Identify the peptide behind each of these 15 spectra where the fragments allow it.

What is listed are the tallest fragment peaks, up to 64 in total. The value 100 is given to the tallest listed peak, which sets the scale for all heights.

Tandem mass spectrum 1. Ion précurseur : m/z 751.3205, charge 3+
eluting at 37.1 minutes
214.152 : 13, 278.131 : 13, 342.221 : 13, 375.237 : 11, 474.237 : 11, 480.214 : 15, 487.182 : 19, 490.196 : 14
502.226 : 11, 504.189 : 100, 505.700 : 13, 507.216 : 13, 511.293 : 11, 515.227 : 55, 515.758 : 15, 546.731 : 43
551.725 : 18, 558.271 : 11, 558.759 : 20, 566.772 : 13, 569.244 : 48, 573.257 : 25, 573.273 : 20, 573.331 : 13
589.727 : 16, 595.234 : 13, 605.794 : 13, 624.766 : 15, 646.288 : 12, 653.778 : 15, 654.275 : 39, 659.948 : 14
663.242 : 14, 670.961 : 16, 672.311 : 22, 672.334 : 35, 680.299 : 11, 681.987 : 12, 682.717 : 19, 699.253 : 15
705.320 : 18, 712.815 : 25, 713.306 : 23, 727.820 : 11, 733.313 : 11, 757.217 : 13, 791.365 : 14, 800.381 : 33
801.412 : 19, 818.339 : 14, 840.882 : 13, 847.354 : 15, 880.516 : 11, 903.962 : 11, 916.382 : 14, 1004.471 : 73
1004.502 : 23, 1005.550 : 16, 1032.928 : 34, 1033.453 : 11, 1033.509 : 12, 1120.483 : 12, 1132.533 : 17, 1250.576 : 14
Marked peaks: y5 573.257 | y6 +V 672.311 | y7 +Q 800.381 | y8++ +F 474.237 | y9 +G 1004.471 | y10 +Q 1132.533 | y10++ 566.772 | b8++ 504.189 | b10++ +LQ 624.766 | b5-NH3++ 278.131 | b9-H2O++ 551.725
Sequence: KEAENC[+57.0215]DC[+57.0215]LQGFQVC[+57.0215]HSLG
Assignment confidence: 80%

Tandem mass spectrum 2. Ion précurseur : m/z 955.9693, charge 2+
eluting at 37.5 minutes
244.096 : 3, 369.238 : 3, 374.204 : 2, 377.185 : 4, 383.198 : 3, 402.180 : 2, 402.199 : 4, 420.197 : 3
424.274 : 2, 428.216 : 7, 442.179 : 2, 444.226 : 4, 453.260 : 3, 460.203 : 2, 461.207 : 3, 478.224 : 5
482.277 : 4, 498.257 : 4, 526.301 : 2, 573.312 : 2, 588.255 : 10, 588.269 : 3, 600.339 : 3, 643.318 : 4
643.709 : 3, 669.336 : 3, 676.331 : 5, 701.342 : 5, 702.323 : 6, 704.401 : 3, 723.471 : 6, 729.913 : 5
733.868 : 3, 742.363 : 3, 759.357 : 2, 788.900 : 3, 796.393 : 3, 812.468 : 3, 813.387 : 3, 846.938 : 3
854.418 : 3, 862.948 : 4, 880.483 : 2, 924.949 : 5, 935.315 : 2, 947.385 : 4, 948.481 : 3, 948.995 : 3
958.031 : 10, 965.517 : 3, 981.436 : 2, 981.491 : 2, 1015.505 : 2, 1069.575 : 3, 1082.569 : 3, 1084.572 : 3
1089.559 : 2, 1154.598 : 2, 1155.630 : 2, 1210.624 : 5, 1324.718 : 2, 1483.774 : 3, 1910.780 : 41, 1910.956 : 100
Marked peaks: y7 981.491 | y8 +T 1082.569 | y10 +GA 1210.624 | y12++ +C[+57.0215]I 742.363 | y14++ +LQ 862.948 | b4 428.216 | b5 +C[+57.0215] 588.255 | b6 +I 701.342 | y12-NH3++ 733.868 | y14-NH3++ 854.418 | precursor 1910.956
Sequence: GELQC[+57.0215]IGATTLDE[+57.0215]YRK
Assignment confidence: 10%
Runners-up: GELQC[+57.0215]IGATTLD[+57.0215]EYRK (10%); GELQC[+57.0215]IGATTID[+57.0215]EYRK (10%); GELQC[+57.0215]IGATTLDEYRK[+57.0215] (5%)

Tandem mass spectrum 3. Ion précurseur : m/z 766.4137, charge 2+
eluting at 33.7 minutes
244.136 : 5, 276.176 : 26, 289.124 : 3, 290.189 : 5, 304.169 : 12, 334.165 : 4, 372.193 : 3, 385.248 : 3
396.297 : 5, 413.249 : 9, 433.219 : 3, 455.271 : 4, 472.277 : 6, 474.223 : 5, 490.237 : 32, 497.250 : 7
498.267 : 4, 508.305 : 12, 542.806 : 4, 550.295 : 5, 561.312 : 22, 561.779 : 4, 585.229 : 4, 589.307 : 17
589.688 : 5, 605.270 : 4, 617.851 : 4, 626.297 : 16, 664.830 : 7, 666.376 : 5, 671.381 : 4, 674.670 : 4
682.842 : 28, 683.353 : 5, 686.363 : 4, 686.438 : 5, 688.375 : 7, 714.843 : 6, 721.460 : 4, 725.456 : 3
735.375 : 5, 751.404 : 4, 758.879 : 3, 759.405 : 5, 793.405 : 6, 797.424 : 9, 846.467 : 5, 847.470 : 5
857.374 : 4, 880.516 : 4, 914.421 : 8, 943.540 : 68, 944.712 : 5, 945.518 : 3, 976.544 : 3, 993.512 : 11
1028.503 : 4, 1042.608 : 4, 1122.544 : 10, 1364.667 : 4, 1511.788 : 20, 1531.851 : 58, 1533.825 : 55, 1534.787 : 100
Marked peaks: y8 943.540 | y8++ 472.277 | y9 +V 1042.608 | y12++ +FEG 688.375 | b2 +[+57.0215]-VF 304.169 | b3 +E 433.219 | b4 +G 490.237 | b5 +V 589.307 | b6 +P 686.363 | a2 276.176 | a5 561.312
Sequence: [+57.0215]-VFEGVPPPYDKVK
Assignment confidence: 35%

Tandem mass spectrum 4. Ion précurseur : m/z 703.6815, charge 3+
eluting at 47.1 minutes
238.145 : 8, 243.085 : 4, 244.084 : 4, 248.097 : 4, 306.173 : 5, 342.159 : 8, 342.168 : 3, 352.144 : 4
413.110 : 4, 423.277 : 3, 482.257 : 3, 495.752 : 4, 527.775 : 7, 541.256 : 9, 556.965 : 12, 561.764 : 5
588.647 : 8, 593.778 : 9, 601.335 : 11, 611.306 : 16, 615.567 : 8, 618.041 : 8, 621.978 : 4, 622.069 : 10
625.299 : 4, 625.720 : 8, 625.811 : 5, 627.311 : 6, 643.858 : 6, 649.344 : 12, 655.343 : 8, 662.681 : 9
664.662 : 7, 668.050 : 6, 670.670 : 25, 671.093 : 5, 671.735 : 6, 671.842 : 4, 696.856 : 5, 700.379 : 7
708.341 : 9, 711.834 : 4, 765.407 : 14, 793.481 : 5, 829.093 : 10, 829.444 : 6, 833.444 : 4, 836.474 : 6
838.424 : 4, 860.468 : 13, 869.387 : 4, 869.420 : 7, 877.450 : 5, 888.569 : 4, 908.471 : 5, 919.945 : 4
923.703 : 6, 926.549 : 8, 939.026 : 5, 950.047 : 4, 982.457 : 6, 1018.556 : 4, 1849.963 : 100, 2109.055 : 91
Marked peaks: nothing assigned
Sequence: no confident match

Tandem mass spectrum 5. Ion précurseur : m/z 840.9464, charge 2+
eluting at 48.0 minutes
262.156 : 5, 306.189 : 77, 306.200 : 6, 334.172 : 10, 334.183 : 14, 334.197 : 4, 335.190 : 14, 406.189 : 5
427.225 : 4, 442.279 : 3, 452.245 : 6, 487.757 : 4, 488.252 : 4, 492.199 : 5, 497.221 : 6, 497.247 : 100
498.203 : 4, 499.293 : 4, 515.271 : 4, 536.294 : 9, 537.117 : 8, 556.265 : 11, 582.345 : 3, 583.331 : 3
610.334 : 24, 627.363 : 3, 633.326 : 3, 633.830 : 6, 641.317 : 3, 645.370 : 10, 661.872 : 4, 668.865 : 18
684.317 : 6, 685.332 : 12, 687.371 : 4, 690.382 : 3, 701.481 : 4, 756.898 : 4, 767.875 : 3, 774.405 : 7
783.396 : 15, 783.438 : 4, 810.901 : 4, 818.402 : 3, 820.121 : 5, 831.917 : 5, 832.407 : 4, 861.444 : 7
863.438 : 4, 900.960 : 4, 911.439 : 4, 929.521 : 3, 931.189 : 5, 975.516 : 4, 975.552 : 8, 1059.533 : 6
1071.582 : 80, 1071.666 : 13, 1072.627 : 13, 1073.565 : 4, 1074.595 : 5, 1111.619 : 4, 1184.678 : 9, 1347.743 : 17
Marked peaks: y6 645.370 | y7 +E 774.405 | y8 +S 861.444 | y9++ +L 487.757 | y10 +P 1071.582 | y10++ 536.294 | y11 +L 1184.678 | y12 +Y 1347.743 | b2 +[+57.0215]-IY 334.172 | b3 +Y 497.247 | b4 +L 610.334 | y5-NH3 499.293 | y6-H2O 627.363 | a2 306.189 | int PLSE 427.225 | int PLSEE 556.265
Sequence: [+57.0215]-IYYLPLSEEQVAAK
Assignment confidence: 75%

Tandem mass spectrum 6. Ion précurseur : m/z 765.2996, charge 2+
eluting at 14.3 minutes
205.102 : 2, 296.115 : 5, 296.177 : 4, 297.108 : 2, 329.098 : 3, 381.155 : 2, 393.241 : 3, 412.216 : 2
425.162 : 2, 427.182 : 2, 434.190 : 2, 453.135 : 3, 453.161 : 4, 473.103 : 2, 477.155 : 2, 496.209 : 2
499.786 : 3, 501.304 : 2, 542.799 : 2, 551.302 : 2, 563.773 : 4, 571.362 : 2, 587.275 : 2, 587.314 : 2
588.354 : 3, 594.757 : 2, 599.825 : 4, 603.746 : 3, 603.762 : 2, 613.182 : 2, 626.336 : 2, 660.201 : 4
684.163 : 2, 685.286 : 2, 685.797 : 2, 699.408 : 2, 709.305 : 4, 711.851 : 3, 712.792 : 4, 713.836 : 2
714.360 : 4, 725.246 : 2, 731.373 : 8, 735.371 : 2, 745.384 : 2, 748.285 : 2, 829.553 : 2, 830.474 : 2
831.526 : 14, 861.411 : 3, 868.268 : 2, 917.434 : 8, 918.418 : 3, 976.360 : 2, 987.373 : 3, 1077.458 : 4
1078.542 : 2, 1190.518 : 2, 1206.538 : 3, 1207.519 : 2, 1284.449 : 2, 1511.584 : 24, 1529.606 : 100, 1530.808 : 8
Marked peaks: y4 587.314 | y6 +SG 731.373 | y8 +GE 917.434 | y9 +C[+57.0215] 1077.458 | y10++ +E 603.746 | y11++ +Y 685.286 | b4 613.182 | b10 1284.449 | y10-H2O++ 594.757 | b7-H2O 868.268 | precursor 1529.606
Sequence: C[+57.0215]YEC[+57.0215]GESGH[+57.0215]FAR
Assignment confidence: 40%

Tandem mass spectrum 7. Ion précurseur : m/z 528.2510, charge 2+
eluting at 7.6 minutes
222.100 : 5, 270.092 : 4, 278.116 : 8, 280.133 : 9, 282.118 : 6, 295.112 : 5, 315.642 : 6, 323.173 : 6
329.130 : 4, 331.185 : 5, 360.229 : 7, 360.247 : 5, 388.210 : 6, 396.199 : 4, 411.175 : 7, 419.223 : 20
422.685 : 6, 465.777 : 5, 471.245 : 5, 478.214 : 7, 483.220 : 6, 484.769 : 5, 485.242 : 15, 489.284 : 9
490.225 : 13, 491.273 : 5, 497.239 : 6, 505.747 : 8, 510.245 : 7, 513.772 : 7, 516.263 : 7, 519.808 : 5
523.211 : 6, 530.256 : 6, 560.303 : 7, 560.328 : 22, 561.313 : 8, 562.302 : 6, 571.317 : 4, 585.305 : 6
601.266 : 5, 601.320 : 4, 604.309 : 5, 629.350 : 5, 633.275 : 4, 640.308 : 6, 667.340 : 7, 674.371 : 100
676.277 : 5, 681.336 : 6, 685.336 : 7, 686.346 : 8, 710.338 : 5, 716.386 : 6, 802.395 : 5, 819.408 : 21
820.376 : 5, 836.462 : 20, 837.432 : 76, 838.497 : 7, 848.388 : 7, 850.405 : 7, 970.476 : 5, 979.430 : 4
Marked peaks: nothing assigned
Sequence: no peptide assigned

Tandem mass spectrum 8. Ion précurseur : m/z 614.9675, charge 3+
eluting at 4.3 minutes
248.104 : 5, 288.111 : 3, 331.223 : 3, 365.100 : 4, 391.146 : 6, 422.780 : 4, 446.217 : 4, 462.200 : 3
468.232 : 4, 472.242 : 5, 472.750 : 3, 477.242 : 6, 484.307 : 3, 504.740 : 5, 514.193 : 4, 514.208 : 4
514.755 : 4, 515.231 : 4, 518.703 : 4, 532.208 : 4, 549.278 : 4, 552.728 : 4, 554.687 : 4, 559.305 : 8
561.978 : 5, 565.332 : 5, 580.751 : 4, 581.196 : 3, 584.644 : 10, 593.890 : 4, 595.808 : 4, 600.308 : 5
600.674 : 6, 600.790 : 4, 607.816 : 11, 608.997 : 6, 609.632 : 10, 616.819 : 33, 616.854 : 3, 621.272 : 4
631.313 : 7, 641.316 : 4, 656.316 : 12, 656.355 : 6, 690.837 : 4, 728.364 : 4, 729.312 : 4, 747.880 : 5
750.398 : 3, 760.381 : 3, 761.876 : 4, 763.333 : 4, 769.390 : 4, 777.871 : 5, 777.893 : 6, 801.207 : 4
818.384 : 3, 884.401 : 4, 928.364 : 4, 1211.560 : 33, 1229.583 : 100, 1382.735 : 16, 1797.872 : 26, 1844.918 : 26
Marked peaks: y2 +RR 331.223 | y9++ 559.305 | y11++ +HG 656.355 | y12 +A 1382.735 | y13++ +D[+57.0215] 777.893 | b4 532.208 | y13-NH3++ 769.390 | b4-H2O 514.208
Sequence: C[+57.0215]KD[+57.0215]AHGHHAQEALRR
Assignment confidence: 30%
Runners-up: [+57.0215]-C[+57.0215]KDAHGHHAQEALRR (5%)
Localization is not certain.

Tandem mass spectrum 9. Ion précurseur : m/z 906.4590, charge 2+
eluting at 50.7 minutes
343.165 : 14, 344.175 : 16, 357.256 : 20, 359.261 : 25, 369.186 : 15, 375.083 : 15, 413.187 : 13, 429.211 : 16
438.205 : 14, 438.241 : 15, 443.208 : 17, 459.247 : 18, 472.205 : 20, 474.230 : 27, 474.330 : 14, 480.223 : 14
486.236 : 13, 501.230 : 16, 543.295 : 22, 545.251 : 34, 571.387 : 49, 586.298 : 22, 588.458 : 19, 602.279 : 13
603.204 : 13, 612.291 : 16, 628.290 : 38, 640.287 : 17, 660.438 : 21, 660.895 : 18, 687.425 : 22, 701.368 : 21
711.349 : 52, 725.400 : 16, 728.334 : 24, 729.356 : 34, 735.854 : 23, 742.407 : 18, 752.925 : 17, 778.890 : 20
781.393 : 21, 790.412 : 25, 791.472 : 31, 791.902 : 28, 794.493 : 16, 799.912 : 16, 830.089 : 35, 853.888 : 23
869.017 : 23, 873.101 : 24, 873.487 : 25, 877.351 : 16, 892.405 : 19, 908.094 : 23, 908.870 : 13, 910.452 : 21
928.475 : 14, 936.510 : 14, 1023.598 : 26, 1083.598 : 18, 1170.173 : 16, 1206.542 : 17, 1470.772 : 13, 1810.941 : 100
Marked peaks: y3 +PKL 357.256 | y5 +TL 571.387 | y7 +GY 791.472 | y9 +YE 1083.598 | b3 +DVQ 343.165 | b4 +E 472.205 | b7 +ASV 729.356 | b8 +Y 892.405 | y14-H2O++ 790.412 | b7-H2O 711.349
Sequence: DVQEASVYEGYTLPKL
Assignment confidence: 80%

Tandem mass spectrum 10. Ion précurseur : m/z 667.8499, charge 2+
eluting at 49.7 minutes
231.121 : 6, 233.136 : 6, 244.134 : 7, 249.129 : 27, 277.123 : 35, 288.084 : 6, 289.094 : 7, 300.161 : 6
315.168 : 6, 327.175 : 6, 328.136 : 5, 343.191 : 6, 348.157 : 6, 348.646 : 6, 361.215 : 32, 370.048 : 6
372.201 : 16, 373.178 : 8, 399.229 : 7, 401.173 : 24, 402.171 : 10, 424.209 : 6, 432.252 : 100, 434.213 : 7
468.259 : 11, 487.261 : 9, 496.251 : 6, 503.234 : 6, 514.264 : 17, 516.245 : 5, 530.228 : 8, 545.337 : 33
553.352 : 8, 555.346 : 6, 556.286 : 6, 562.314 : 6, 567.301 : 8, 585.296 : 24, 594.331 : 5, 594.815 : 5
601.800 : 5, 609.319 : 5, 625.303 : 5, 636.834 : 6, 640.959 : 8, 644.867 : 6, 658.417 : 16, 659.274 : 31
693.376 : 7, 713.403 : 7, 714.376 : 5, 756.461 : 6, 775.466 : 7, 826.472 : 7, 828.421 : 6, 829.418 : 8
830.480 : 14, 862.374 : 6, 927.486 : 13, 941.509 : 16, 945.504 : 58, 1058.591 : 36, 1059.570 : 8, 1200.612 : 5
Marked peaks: y3 +KDV 361.215 | y4 +A 432.252 | y5 +I 545.337 | y8 +GDL 830.480 | y9 +N[+0.9840] 945.504 | y10 +L 1058.591 | b2 +EF 277.123 | b11++ 609.319 | y9-H2O 927.486 | y11-H2O++ 594.331 | y11-NH3++ 594.815 | b3-H2O 372.201 | b6-H2O 659.274 | a2 249.129 | int KD 244.134 | int GDLI 399.229 | int LN[+0.9840]GD 401.173
Sequence: EFLN[+0.9840]GDLIAKDV
Assignment confidence: 99%
Mass error: +6.5 ppm; Matched intensity: 56%

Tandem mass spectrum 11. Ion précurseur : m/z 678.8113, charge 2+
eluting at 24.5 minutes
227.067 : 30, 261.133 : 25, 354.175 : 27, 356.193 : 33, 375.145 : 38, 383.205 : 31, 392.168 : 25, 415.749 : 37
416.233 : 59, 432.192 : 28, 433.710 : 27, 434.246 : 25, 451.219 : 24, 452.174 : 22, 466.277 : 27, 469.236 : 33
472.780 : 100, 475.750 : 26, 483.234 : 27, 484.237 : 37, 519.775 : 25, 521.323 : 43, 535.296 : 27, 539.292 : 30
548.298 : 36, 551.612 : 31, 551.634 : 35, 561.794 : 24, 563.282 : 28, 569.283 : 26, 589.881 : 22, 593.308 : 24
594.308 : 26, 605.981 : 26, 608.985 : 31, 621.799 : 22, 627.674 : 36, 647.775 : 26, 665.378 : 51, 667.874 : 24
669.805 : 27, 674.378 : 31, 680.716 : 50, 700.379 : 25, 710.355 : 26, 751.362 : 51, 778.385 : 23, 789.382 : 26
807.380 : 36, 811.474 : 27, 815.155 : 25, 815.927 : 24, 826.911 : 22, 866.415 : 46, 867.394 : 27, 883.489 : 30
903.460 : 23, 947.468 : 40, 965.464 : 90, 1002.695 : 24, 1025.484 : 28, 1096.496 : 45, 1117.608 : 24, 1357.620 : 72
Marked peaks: b4 434.246 | b5 +T 535.296 | b7 +SE 751.362 | b9 +DV 965.464 | b9++ 483.234 | b10 +M 1096.496 | b4-H2O 416.233 | precursor-H2O++ 669.805
Sequence: GTKFTSEDVMQN
Assignment confidence: 60%

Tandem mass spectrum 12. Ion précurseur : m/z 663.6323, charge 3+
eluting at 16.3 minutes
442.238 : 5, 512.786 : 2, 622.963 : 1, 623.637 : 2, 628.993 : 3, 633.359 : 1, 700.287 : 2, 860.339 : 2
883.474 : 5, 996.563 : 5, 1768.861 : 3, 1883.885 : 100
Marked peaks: y6 700.287 | y7 +C[+57.0215] 860.339
Sequence: [+57.0215]-DREGVSAMIIC[+57.0215]HNC[+57.0215]GGR
Assignment confidence: 25%
Runners-up: DREGVSAM[+57.0215]IIC[+57.0215]HNC[+57.0215]GGR (5%)
Localization is not certain.

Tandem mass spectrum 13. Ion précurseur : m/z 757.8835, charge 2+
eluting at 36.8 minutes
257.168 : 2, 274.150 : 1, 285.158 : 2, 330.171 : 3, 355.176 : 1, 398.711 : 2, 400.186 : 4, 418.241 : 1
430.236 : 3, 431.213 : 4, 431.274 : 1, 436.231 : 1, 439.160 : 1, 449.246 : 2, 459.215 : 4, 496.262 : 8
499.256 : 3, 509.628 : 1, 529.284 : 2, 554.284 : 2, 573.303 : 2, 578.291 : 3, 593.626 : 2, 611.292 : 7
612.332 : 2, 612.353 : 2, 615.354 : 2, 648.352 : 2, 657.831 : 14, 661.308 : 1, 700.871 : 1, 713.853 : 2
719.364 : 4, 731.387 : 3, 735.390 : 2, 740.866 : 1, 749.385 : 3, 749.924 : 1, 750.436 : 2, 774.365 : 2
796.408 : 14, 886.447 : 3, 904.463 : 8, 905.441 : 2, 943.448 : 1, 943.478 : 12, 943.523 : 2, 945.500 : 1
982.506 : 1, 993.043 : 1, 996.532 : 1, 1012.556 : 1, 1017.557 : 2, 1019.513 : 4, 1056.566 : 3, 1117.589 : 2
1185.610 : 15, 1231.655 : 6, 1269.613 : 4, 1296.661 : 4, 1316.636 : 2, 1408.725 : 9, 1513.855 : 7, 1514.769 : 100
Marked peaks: y4 496.262 | y5 +D 611.292 | y6 +K[+57.0215] 796.408 | y6++ 398.711 | y7 +F 943.478 | y8 +I 1056.566 | y9 +E 1185.610 | y10++ +E 657.831 | b3 +TVE 330.171 | b4 +E 459.215 | b6 +IF 719.364 | b8 +K[+57.0215]D 1019.513 | b10 +YS 1269.613 | y10-H2O 1296.661 | b5-H2O 554.284 | precursor-NH3++ 749.385 | precursor 1514.769
Sequence: TVEEIFK[+57.0215]DYSAR
Assignment confidence: 75%

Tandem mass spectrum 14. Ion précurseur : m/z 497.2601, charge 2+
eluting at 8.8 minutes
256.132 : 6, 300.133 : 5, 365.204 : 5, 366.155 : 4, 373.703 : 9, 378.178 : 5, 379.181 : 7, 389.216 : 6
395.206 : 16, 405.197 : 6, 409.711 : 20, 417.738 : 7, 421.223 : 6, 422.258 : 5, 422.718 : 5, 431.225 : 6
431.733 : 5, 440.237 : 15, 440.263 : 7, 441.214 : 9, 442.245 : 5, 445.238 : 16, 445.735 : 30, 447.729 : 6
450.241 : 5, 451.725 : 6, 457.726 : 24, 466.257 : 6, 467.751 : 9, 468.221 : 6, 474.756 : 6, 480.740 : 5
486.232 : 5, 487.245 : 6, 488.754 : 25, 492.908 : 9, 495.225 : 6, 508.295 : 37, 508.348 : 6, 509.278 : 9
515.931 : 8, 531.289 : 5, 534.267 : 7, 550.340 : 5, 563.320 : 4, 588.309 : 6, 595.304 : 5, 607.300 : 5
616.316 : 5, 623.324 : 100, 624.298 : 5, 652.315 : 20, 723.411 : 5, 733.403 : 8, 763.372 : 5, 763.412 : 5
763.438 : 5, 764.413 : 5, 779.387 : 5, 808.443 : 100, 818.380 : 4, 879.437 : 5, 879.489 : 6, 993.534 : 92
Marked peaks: y3 +YGR 395.206 | y4 +I 508.295 | y5 +D 623.324 | y6 +K[+57.0215] 808.443 | y7 +A 879.489 | y7++ 440.237 | b4 486.232 | y3-NH3 378.178 | y7-NH3++ 431.733 | b4-H2O 468.221 | precursor-NH3++ 488.754
Sequence: NAK[+57.0215]DIYGR
Assignment confidence: 75%

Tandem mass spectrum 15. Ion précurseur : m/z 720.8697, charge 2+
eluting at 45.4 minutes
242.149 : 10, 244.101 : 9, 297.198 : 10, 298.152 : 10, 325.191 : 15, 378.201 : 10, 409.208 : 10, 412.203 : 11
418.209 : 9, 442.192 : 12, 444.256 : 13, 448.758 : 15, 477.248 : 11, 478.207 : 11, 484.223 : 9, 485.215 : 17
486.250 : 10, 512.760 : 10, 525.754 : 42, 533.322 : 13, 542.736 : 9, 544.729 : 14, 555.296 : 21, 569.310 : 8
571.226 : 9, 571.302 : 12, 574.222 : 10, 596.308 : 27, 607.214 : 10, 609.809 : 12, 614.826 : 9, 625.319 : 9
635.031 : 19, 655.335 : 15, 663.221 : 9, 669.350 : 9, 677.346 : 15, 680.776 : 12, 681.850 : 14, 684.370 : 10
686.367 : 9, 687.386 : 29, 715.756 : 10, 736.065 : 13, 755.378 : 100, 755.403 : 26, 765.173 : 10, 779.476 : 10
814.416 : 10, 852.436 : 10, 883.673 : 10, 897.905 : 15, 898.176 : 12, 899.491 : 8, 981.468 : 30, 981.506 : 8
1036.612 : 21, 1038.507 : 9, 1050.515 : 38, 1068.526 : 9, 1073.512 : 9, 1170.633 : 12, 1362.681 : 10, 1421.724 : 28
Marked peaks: y6 686.367 | b4 484.223 | b7 +LSA 755.378 | b8 +P 852.436 | b9 +E 981.468 | b10 +S 1068.526 | b12++ +LQ 655.335 | y6-NH3 669.350 | b8-NH3++ 418.209 | b10-H2O 1050.515 | b10-H2O++ 525.754
Sequence: DRPDLSAPESLQL
Assignment confidence: 70%

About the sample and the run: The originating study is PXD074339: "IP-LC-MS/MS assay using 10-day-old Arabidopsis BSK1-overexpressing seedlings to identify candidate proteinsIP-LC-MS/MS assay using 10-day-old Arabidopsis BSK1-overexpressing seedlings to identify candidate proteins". Derived from Arabidopsis thaliana. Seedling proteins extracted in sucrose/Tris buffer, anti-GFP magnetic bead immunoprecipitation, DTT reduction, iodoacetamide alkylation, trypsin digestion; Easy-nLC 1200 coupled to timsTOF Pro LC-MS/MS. Sample conditions: material: seedlings; time: 10 days; extract: anti-GFP immunoprecipitation. Proteolysis was carried out with trypsin. Spectra from timsTOF Pro, fragmentation method CID.